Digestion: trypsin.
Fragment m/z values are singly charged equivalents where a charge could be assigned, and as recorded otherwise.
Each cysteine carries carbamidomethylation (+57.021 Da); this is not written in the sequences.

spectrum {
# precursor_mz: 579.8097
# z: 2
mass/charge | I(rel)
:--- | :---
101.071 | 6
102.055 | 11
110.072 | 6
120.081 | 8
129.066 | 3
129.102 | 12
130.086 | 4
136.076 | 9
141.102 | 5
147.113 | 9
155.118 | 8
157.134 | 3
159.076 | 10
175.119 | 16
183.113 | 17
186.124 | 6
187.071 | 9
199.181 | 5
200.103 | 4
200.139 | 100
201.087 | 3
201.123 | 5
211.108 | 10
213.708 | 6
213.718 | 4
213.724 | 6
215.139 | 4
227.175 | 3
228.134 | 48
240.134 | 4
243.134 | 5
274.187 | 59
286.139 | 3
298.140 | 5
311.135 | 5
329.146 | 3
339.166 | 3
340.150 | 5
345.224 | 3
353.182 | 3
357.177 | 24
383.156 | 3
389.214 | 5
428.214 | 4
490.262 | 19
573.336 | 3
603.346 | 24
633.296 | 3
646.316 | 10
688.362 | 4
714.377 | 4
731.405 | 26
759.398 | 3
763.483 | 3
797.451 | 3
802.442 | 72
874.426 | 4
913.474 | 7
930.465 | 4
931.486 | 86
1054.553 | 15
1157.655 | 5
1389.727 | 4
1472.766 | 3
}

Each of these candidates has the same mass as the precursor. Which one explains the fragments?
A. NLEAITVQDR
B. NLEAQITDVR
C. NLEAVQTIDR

Candidate B. Matched fragment ions of the b and y series: 7 for A, 11 for B and 7 for C.

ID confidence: almost certain
Peaks accounted for: 175.119 -> y1 | 274.187 -> y2 | 389.214 -> y3 | 490.262 -> y4 | 603.346 -> y5 | 731.405 -> y6 | 802.442 -> y7 | 931.486 -> y8 | 228.134 -> b2 | 357.177 -> b3 | 428.214 -> b4 | 714.377 -> y6-NH3 | 913.474 -> y8-H2O | 211.108 -> b2-NH3 | 339.166 -> b3-H2O | 340.150 -> b3-NH3 | 200.139 -> a2 | 200.103 -> AQ internal | 201.087 -> EA internal | 215.139 -> IT internal | 243.134 -> LE internal | 311.135 -> EAQ-H2O internal | 329.146 -> EAQ internal | 101.071 -> immonium Q | 102.055 -> immonium E